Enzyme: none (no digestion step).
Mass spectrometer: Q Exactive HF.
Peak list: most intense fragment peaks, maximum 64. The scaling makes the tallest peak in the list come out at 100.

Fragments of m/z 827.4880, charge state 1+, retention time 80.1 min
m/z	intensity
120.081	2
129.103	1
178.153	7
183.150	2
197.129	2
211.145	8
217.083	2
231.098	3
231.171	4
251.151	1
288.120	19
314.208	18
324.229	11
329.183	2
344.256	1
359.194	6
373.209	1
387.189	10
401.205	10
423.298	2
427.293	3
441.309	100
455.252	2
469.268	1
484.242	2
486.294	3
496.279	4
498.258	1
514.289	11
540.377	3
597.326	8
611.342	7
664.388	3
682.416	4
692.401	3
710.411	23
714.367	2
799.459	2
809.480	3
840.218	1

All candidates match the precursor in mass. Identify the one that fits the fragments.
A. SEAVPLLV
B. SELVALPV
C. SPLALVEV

Option A.

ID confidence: 95%
Peak assignments: y4 at 441.309, b7 at 710.411, b3 at 288.120, PLL internal at 324.229, b4 at 387.189, PL internal at 211.145, b6 at 597.326, a4 at 359.194, a7 at 682.416, y2 at 231.171, b7-H2O at 692.401, p-H2O at 809.480, y5 at 540.377, b5 at 484.242, b2 at 217.083, y4-H2O at 423.298, PL-CO internal at 183.150, VP internal at 197.129, y3 at 344.256